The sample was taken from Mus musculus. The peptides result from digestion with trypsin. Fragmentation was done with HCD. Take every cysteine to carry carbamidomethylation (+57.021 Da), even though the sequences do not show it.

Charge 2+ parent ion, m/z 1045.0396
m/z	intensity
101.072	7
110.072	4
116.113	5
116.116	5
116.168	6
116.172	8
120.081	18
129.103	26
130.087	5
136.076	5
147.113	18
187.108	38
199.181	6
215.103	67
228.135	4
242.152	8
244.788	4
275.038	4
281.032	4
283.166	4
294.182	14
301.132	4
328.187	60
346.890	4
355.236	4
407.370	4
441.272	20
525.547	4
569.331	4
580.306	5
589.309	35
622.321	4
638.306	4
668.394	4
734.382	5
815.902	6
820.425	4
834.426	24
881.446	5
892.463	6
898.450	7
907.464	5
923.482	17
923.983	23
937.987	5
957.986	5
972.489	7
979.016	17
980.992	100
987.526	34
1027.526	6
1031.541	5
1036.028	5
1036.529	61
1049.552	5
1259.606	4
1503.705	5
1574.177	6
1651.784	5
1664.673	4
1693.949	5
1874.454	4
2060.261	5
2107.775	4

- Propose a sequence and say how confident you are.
    DVLLQVEDERRNAEQFK (secure, 99%)

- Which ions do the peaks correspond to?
  imm Q 101.07, imm F 120.08, y1-H2O 129.10, y1-NH3 130.09, y1 147.11, a2 187.11, b2 215.10, int. QV 228.14, int. LQ 242.15, y2 294.18, b3 328.19, int. LLQ 355.24, b4 441.27, b5 569.33, y9-H2O^2+ 580.31, y9^2+ 589.31, y5 622.32, y10-NH3^2+ 638.31, b6 668.39, b12^2+ 734.38, y13-H2O^2+ 815.90, b14^2+ 834.43, y14^2+ 881.45, y7 892.46, b15^2+ 898.45, y15^2+ 937.99, y16-NH3^2+ 979.02, y16^2+ 987.53, y8-NH3 1031.54, precursor-H2O^2+ 1036.03, precursor-NH3^2+ 1036.53

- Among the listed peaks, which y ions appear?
  y1, y2, y5, y7, y9, y14, y15 and y16.

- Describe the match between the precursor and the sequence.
  The mass error is +2.2 ppm, as the calculated m/z is 1045.0373.